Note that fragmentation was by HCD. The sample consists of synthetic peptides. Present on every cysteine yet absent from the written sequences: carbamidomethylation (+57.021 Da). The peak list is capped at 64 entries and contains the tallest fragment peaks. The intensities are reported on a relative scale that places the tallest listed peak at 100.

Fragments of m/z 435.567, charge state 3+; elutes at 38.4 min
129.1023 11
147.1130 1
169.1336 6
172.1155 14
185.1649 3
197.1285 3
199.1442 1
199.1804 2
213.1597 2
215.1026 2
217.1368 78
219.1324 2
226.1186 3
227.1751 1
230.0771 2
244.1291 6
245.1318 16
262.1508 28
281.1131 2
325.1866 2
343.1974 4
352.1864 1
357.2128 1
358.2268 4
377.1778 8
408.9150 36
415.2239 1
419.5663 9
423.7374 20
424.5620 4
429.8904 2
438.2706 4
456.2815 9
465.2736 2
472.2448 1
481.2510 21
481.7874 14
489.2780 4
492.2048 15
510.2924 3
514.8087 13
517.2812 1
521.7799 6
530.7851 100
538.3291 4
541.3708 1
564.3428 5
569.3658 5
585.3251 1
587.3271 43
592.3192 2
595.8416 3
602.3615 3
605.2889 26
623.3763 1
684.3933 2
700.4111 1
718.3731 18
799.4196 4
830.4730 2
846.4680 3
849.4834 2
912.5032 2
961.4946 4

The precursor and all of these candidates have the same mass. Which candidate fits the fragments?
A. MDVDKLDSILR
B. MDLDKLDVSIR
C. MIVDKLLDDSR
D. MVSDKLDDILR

Final answer: C, MIVDKLLDDSR. For the b and y ions, the match counts are 1 for A, 1 for B, 13 for C and 1 for D.

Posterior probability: 99%
Identified fragments:
ion	m/z
y9++	530.7851
a2	217.1368
b5	587.3271
y2	262.1508
y5	605.2889
y8++	481.2510
y7++	423.7374
y6	718.3731
b2	245.1318
y4	492.2048
int IVDK	456.2815
y3	377.1778
y9-H2O++	521.7799
int DK	244.1291
y8	961.4946
int VDK	343.1974
int IV-CO	185.1649
y7	846.4680
int LL-CO	199.1804
parent-NH3+++	429.8904
int IV	213.1597
int VD	215.1026
y7-NH3++	415.2239
y8-H2O++	472.2448
int DKL	357.2128
int LL	227.1751
b6	700.4111